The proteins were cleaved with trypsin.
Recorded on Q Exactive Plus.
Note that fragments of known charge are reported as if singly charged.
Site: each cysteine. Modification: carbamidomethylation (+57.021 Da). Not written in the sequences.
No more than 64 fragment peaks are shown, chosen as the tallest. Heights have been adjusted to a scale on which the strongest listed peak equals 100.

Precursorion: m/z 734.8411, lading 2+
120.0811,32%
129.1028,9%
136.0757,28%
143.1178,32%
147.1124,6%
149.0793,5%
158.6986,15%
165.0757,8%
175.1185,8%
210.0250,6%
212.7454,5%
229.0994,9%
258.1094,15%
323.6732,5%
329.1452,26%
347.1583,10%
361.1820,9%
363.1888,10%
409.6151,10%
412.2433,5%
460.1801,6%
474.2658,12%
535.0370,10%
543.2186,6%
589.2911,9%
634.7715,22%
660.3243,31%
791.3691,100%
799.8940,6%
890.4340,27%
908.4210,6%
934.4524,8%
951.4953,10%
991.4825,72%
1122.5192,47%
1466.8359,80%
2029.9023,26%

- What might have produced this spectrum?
  SSTAMTVMADLGER 99%

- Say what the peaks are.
  y1 = 175.12; b3-H2O = 258.11; b4-H2O = 329.15; b4 = 347.16; y3 = 361.18; b5-H2O = 460.18; y4 = 474.27; y5 = 589.29; y6 = 660.32; y7 = 791.37; y8 = 890.43; y9 = 991.48; y10 = 1122.52

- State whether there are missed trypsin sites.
  None present.

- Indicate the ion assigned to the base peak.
  The signal at m/z 791.3691 corresponds to y7, namely the last 7 residues (MADLGER), charge 1+.